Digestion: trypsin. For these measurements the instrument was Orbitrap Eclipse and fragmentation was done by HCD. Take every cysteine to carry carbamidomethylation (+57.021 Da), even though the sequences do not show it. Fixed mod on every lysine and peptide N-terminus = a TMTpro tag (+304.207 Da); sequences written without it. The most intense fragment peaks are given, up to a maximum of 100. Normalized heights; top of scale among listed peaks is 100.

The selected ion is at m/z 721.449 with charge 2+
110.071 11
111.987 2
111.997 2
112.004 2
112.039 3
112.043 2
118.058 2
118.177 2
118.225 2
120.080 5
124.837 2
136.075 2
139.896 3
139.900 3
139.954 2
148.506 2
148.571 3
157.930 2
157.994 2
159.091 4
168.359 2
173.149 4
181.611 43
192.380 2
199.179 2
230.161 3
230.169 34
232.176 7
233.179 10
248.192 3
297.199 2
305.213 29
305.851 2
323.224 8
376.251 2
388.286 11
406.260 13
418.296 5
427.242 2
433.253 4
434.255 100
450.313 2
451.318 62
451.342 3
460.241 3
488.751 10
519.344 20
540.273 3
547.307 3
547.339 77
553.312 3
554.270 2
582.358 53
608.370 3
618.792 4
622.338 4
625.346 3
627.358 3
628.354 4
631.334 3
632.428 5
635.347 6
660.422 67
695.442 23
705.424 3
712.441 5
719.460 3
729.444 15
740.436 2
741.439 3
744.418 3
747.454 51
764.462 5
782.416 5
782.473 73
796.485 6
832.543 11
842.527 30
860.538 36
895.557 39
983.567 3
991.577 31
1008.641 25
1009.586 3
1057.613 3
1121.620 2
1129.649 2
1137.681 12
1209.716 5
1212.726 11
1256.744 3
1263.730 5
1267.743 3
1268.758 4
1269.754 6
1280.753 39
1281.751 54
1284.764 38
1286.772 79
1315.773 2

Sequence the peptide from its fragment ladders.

For precursor m/z 721.449 and charge 2+: neutral mass 1440.883 Da.

y series, C-terminal end first, starting from the mass of water plus a proton (19.018):
y1 451.318: +432.300 = K(+304.21)
y2 582.358: +131.040 = M
y3 695.442: +113.084 = L/I
y4 782.473: +87.031 = S
y5 895.557: +113.084 = L/I
y6 1008.641: +113.084 = L/I
From the last y ion up to MH+: 433.25 = E with the terminal +304.21

The b ladder begins at 1.007 (a proton) and is read from the N-terminus:
b1 434.255: +433.248 = E with the terminal +304.21
b2 547.339: +113.084 = L/I
b3 660.422: +113.083 = L/I
b4 747.454: +87.032 = S
b5 860.538: +113.084 = L/I
b6 991.577: +131.039 = M
From the final b ion to the full peptide (MH+, water subtracted): 432.30 = K(+304.21)

Record: peptide EIISLMK, matched; mass 1440.887 Da, calculated. The mass differences alone cannot distinguish L from I.

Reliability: 99%
Ions assigned: 305.213 [intact tag] | 406.260 [a1] | 434.255 [b1] | 451.318 [y1] | 519.344 [a2] | 547.339 [b2] | 582.358 [y2] | 632.428 [a3] | 660.422 [b3] | 695.442 [y3] | 712.441 [prec-H2O(2+)] | 719.460 [a4] | 729.444 [b4-H2O] | 747.454 [b4] | 764.462 [y4-H2O] | 782.473 [y4] | 832.543 [a5] | 842.527 [b5-H2O] | 860.538 [b5] | 895.557 [y5] | 991.577 [b6] | 1008.641 [y6]